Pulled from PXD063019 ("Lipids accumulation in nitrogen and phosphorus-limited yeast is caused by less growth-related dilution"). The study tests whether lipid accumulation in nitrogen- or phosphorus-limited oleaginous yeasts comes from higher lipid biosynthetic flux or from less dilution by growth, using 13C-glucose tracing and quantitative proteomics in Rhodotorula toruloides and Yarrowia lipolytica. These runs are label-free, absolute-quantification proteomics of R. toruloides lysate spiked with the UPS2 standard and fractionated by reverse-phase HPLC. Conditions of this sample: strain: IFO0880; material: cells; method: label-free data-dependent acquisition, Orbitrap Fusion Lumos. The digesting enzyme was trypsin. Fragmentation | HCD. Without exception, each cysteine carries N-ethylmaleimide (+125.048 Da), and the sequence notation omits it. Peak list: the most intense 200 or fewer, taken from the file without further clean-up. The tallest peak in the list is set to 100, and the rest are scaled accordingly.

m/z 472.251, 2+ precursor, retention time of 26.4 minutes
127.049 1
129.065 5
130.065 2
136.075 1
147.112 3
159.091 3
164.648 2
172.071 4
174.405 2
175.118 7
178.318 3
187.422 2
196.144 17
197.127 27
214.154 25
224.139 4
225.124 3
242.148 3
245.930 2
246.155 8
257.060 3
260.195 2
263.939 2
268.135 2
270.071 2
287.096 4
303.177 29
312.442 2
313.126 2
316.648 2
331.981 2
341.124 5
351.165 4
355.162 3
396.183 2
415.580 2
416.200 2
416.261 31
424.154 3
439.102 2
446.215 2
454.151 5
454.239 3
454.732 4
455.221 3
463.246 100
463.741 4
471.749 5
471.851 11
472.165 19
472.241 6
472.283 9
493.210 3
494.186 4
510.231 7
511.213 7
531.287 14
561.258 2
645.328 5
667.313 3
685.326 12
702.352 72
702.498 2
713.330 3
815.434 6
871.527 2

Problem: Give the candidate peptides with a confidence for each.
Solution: QIGNDLGAR
Match probability: 0.99

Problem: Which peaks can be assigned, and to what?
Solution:
  175.118 y1 +R
  246.155 y2 +A
  303.177 y3 +G
  416.261 y4 +L
  531.287 y5 +D
  645.328 y6 +N
  702.352 y7 +G
  815.434 y8 +I
  242.148 b2 +QI
  685.326 y7-NH3
  224.139 b2-H2O
  225.124 b2-NH3
  396.183 b4-NH3
  510.231 b5-H2O
  511.213 b5-NH3
  214.154 a2
  463.246 prec-H2O 2+
  463.741 prec-NH3 2+
  129.065 internal GA
  172.071 internal GN
  287.096 internal GND

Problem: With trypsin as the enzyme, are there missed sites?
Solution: None present.

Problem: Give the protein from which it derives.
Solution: von Willebrand factor, type A domain containing protein (Rt10032_c15g5517, A0A511KMA4, Rhodotorula toruloides), residues 482 to 490; the same sequence is also encoded elsewhere (other genes: 3).